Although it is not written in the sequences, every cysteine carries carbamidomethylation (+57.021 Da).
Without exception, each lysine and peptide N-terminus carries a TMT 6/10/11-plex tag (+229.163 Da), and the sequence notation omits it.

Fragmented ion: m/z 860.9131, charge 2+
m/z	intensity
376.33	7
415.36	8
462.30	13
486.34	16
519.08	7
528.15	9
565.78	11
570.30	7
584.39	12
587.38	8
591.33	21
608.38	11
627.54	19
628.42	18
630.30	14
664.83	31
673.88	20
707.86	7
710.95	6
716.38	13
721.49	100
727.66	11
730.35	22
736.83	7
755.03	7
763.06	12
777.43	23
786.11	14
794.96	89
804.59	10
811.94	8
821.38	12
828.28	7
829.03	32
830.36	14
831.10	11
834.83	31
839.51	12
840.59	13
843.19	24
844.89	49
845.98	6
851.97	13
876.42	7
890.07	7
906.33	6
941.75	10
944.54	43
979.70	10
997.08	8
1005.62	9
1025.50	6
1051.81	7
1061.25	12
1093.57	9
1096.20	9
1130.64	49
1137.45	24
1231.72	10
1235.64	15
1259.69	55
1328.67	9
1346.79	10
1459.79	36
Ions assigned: [(462.30, "y4"), (591.33, "y5 +E"), (777.43, "y6 +W"), (1005.62, "y8 +DL"), (1235.64, "y10 +TE"), (415.36, "b2 +NA"), (486.34, "b3 +A"), (587.38, "b4 +T"), (716.38, "b5 +E"), (944.54, "b7 +DL"), (1130.64, "b8 +W"), (1259.69, "b9 +E"), (1346.79, "b10 +S"), (1459.79, "b11 +L"), (570.30, "b4-NH3"), (1328.67, "b10-H2O"), (1231.72, "a9"), (851.97, "parent-H2O^2")]
Best hit: NAATEDLWESLEN, very strong, 99%
Modified residues: only the fixed ones
Chemical formula: C71[13C]4H114N17[15N]O28
Theoretical neutral mass: 1719.8154 Da
Error: -2.2 ppm
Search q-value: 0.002
Measured neutral mass: 1719.812 Da
Stretches of unproven order: N1-A2, D6-L7, E12-N13

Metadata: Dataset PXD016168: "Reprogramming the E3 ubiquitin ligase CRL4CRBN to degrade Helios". Taxon: Homo sapiens. Conditions of this sample: run type: fraction series; strain: Jurkat; material: cells; health: T-cell acute lymphoblastic leukemia cell line; time: 4 hours; tmt channels: vehicle (DMSO) x3, ALV1 1 µM, ALV2 1 µM; fraction: 16. Protease for the digest: trypsin. Which instrument and fragmentation? Orbitrap Fusion Lumos and CID. Fragment masses are of low resolution, good to about 0.5 m/z.